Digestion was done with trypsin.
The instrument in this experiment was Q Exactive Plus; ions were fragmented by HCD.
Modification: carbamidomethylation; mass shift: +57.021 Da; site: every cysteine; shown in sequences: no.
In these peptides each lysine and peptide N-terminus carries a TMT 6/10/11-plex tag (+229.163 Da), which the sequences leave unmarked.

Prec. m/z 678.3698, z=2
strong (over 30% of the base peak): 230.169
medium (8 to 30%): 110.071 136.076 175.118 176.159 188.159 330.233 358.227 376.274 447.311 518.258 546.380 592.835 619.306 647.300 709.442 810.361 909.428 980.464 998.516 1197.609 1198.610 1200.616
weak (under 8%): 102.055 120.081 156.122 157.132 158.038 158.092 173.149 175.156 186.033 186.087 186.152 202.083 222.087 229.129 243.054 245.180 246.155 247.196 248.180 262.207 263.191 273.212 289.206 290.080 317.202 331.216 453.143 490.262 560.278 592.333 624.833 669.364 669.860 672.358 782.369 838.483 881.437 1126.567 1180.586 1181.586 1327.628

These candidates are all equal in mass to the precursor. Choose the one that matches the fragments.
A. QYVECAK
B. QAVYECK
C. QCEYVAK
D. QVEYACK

Final answer: C, QCEYVAK. Matched b and y ions per candidate: 6 for A, 4 for B, 12 for C and 4 for D.

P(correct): 99%
Ions assigned:
* 102.055 = immonium E
* 136.076 = immonium Y
* 230.169 = tag ion
* 290.080 = CE internal
* 330.233 = a1
* 358.227 = b1
* 376.274 = y1
* 447.311 = y2
* 453.143 = CEY internal
* 490.262 = a2
* 518.258 = b2
* 546.380 = y3
* 619.306 = a3
* 647.300 = b3
* 669.364 = precursor-18^2
* 669.860 = precursor-17^2
* 709.442 = y4
* 782.369 = a4
* 810.361 = b4
* 838.483 = y5
* 881.437 = a5
* 909.428 = b5
* 980.464 = b6
* 998.516 = y6